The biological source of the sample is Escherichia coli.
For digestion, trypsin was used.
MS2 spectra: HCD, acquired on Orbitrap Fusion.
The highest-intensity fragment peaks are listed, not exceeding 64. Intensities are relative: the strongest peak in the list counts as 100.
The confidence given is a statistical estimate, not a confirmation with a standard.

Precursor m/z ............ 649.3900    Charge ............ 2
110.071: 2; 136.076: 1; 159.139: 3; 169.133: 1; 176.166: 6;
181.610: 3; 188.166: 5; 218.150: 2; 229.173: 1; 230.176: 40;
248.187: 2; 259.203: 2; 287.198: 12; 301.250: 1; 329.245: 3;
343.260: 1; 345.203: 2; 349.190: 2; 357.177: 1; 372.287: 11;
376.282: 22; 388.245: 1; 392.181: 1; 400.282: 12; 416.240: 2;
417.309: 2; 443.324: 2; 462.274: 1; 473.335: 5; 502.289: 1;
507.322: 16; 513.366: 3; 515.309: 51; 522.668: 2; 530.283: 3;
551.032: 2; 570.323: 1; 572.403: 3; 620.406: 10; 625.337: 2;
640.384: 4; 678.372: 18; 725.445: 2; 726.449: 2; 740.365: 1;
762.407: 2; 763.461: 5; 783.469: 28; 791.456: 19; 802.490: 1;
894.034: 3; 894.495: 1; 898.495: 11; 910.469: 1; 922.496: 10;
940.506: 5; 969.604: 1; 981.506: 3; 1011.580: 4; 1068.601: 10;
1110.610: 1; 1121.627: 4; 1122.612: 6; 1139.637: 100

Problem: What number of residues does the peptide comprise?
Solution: 7 residues long.

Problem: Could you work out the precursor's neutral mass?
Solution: 1296.765 Da, found by subtracting 1.00728 from the m/z and multiplying the difference by 2.

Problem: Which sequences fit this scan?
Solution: [TMT6plex]-GIDYLMK[TMT6plex], high, 99%

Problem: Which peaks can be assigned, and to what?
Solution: 376.282 = y1; 507.322 = y2; 620.406 = y3; 783.469 = y4; 898.495 = y5; 1011.580 = y6; 287.198 = b1; 400.282 = b2; 515.309 = b3; 678.372 = b4; 791.456 = b5; 922.496 = b6; 259.203 = a1; 372.287 = a2; 763.461 = a5; 640.384 = prec-H2O 2+; 136.076 = immonium Y

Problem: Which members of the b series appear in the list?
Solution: b1, b2, b3, b4, b5 and b6.